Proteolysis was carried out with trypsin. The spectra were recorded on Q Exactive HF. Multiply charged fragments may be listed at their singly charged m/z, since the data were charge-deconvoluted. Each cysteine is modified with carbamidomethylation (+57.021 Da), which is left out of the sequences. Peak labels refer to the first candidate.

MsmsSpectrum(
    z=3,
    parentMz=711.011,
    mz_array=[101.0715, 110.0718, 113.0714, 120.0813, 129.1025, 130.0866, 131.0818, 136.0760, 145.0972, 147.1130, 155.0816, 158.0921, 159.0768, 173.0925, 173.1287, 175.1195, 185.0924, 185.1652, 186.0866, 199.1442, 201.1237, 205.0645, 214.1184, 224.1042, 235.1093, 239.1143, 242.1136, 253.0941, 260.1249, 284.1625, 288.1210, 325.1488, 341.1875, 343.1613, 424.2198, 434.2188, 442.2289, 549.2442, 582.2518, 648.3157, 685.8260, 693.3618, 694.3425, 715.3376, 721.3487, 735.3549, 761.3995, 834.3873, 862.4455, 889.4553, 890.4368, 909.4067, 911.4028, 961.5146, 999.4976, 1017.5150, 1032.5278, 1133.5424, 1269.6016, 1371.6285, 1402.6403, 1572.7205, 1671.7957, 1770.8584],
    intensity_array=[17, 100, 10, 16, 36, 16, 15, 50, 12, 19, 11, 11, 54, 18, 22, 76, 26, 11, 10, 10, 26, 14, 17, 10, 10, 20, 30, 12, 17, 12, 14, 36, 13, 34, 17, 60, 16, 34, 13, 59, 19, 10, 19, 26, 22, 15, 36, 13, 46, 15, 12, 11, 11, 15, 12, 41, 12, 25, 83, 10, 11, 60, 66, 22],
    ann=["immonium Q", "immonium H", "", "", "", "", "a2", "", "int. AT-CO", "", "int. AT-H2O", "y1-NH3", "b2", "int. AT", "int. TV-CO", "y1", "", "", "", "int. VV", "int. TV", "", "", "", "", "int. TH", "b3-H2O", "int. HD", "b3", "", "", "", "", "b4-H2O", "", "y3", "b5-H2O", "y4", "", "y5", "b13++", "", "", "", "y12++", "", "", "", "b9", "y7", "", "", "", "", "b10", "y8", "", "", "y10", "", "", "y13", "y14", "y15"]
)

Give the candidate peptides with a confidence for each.
TGTTVVMATHDQQIVDQMR
Assignment confidence: very strong, 99%

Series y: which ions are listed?
y1, y3, y4, y5, y7, y8, y10, y12, y13, y14 and y15.

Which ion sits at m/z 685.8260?
The signal at m/z 685.8260 is annotated b13++: the first 13 residues (TGTTVVMATHDQQ), charge 2+.